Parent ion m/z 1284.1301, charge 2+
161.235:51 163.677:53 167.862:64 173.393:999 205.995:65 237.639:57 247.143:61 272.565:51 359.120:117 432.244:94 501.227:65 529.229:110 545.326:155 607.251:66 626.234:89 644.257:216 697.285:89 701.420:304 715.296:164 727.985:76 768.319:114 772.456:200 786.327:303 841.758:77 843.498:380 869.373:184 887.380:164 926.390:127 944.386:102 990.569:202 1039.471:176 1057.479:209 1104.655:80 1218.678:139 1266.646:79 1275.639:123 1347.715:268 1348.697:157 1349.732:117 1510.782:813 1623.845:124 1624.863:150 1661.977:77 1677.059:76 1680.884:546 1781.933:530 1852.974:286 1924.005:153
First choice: N[+0.9840]GADGLN[+0.9840]AATGIYEDLFAAGVIDAVK, 0.99
Calculated monoisotopic mass: 2566.2439 Da
Explained intensity: 72%
Bond coverage: 16 of 25
Matched peaks: 432.244 = y4, 545.326 = y5, 701.420 = y7, 772.456 = y8, 843.498 = y9, 990.569 = y10, 1218.678 = y12, 1347.715 = y13, 1510.782 = y14, 1623.845 = y15, 1680.884 = y16, 1781.933 = y17, 1852.974 = y18, 1924.005 = y19, 359.120 = b4, 529.229 = b6, 644.257 = b7, 715.296 = b8, 786.327 = b9, 887.380 = b10, 944.386 = b11, 1057.479 = b12, 626.234 = b7-H2O, 697.285 = b8-H2O, 768.319 = b9-H2O, 869.373 = b10-H2O, 926.390 = b11-H2O, 1039.471 = b12-H2O, 501.227 = a6

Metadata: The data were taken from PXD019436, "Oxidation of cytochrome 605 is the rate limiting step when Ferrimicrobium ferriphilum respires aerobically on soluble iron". Source organism: Ferrimicrobium acidiphilum DSM 19497. Conditions of this sample: run type: fraction series; strain: DSM 19497; material: cells; fraction: basic reverse phase fraction 11. Digestion of the proteins employed trypsin. Fragmentation by HCD; spectra measured on Orbitrap Fusion.